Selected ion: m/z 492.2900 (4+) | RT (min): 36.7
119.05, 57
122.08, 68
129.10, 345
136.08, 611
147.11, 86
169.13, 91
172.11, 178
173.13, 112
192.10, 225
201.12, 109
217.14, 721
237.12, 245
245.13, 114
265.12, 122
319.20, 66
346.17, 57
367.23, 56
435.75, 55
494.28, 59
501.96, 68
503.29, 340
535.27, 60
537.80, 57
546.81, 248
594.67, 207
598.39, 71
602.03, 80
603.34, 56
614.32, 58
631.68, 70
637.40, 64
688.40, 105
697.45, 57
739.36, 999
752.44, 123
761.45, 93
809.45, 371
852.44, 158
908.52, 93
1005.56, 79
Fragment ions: 136.08: imm. Y; 809.45: y7; 129.10: y1-H2O; 503.29: y9²⁺; 546.81: y10²⁺; 237.12: a2; 752.44: y6; 265.12: b2; 173.13: TV-CO internal; 201.12: TV internal; 688.40: y13²⁺; 908.52: y8; 761.45: b7; 147.11: y1; 1005.56: y9; 501.96: y14³⁺; 319.20: y5²⁺; 637.40: y5; 494.28: y9-H2O²⁺; 537.80: y10-H2O²⁺; 346.17: b3-H2O; 603.34: y11²⁺
Putative IDs:
  YTVVKGIISPVGDAYKKK [0.99]
Mods: none; Monoisotopic mass: 1965.1299 Da; Precursor error: +0.5 ppm; Cleavages seen: 11 of 17; Measured neutral mass: 1965.131 Da

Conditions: The sample originates from Homo sapiens. Protein cleavage by trypsin. Dissociation method: HCD.